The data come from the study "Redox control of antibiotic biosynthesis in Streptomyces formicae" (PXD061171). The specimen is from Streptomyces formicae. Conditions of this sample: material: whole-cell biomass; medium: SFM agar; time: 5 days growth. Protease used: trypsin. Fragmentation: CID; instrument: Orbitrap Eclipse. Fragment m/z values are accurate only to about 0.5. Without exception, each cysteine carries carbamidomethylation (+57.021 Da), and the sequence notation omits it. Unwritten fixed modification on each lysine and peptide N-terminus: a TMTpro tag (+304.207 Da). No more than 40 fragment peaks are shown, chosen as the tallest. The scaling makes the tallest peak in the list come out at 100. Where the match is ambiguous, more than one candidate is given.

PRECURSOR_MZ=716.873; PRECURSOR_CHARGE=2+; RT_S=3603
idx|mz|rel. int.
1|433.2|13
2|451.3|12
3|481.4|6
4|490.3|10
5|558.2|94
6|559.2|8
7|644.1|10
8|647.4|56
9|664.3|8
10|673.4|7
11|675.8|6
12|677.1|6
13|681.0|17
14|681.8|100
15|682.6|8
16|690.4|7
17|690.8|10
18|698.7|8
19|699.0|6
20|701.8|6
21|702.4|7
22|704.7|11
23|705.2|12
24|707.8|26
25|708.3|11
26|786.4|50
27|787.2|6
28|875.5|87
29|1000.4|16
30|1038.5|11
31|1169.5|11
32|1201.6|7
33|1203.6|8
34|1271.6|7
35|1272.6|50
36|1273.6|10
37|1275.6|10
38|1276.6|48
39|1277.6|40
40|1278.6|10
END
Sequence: QVDIDYYGR
Conf.: confident, 99%
Runners-up: none in contention
Modifications: only the fixed ones; Formula: C58[13C]7H98N14[15N]2O20; Share of listed intensity explained: 47%; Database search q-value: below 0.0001; Protein's organism: Streptomyces formicae; Stretches of unproven order: G8-R9
Fragment matches: 433.2 b1, 451.3 y7++, 558.2 y4, 559.2 y4 isotope, 647.4 b3, 673.4 y5, 707.8 p-H2O++, 786.4 y6, 787.2 y6 isotope, 875.5 b5, 1000.4 y8, 1038.5 b6, 1201.6 b7